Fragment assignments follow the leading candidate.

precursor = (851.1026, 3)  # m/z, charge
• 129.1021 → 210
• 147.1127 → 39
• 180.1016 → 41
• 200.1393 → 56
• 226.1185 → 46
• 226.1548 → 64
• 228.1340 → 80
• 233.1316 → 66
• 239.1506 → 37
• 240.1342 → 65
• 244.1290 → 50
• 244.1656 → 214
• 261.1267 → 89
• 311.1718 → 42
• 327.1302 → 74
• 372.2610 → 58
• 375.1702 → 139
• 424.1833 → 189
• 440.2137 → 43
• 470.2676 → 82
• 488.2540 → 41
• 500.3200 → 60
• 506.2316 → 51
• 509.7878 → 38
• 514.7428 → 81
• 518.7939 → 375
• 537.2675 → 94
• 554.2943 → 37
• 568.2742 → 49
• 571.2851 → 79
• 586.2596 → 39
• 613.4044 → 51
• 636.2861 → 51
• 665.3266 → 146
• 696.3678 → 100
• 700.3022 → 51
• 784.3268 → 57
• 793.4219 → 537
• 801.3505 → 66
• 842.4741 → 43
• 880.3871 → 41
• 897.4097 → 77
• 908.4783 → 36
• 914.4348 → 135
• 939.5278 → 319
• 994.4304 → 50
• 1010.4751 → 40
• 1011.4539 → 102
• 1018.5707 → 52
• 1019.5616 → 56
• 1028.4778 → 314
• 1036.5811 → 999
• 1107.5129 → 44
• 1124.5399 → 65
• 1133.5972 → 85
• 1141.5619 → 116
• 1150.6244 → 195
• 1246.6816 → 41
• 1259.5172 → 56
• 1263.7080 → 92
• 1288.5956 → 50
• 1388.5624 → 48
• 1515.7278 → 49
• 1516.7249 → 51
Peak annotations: 1036.5811 y9 | 518.7939 y9++ | 939.5278 y8 | 1028.4778 b9 | 244.1656 y2 | 129.1021 y1-H2O | 1150.6244 y10 | 424.1833 int(PPND) | 665.3266 int(PPNDIQ) | 375.1702 int(NIM(ox)) | 914.4348 b8 | 1141.5619 b10 | 1011.4539 b9-NH3 | 696.3678 int(PNDIQK) | 537.2675 int(PPNDI) | 1263.7080 y11 | 261.1267 int(IM(ox)) | 1133.5972 y10-NH3 | 470.2676 y8++ | 514.7428 b9++ | 228.1340 int(IN) | 571.2851 b10++ | 897.4097 b8-NH3 | 327.1302 int(PND) | 233.1316 int(IM(ox)-CO) | 801.3505 b7 | 1124.5399 b10-NH3 | 226.1548 y2-H2O | 500.3200 y4 | 372.2610 y3 | 784.3268 b7-NH3 | 1019.5616 y9-NH3 | 200.1393 int(IN-CO) | 1018.5707 y9-H2O | 613.4044 y5 | 700.3022 b6 | 1516.7249 b13 M+1 | 636.2861 b11-NH3++ | 506.2316 b9-NH3++ | 244.1290 b2 | 1288.5956 b11 | 568.2742 int(PNDIQ) | 1515.7278 b13 | 226.1185 b2-H2O | 842.4741 y7 | 440.2137 int(PNDI) | 1246.6816 y11-NH3 | 488.2540 int(INIM(ox)) | 1010.4751 b9-H2O | 147.1127 y1 | 586.2596 b5 | 509.7878 y9-H2O++
Shortlist:
1) DKNNNNTINIM(ox)LNPPNDIQKPK (99%)
Modifications: oxidation on M11
Error: -0.0 ppm
Cleavages seen: 17 of 21
Order taken from the database: D1-K2, N16-D17

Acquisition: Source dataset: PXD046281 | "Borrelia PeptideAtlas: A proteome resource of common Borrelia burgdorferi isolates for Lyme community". The sample under study is from Borreliella burgdorferi. Sample conditions: run type: fraction series; strain: B31-5A4; extract: total proteome, high pH reversed-phase fractionation; fraction: fraction 11.